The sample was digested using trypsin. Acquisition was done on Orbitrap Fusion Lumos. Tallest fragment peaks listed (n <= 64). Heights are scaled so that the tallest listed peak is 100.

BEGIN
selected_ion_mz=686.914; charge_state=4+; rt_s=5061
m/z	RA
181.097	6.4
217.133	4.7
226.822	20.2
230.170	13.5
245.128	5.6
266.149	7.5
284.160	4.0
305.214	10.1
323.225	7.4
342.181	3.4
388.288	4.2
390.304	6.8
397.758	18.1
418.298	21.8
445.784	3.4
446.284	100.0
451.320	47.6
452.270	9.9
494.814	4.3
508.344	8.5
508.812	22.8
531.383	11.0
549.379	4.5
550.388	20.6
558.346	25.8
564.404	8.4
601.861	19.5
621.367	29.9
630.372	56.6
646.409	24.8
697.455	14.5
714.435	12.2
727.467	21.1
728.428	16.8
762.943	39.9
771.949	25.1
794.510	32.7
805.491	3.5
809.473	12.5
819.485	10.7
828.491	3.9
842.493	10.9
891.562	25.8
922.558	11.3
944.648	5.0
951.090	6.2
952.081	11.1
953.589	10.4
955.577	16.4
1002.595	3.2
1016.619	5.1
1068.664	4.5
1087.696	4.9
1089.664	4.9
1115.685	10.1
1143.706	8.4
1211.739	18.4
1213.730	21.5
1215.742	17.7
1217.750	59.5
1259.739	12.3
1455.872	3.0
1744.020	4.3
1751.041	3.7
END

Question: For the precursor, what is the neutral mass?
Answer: Take the m/z, subtract 1.00728, multiply what remains by 4, and you get 2743.627 Da.

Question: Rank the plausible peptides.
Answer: (+304.21)-RGANVTLVSGPVSLPTPPFVK(+304.21)
ID confidence: 0.99
Alternatives: none

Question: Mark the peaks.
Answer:
217.133 → internal-PF-CO
245.128 → internal-PF
266.149 → internal-PVS-H2O
284.160 → internal-PVS
305.214 → tag ion
342.181 → internal-PPF
397.758 → y4++
446.284 → y5++
451.320 → y1
452.270 → b6++
508.812 → b7++
550.388 → y2
558.346 → b8++
601.861 → b9++
621.367 → b10-H2O++
630.372 → b10++
697.455 → y3
728.428 → b12++
762.943 → b13-H2O++
771.949 → b13++
794.510 → y4
819.485 → b14-H2O++
828.491 → b14++
891.562 → y5
1016.619 → b7
1087.696 → a8
1089.664 → y7
1115.685 → b8
1259.739 → b10
1455.872 → b12

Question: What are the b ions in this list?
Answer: b6, b7, b8, b9, b10, b12, b13 and b14.

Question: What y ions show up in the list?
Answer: y1, y2, y3, y4, y5 and y7.

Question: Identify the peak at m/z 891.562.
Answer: mz=891.562; ion=y5; description=the last 5 residues (PPFVK), charge 1+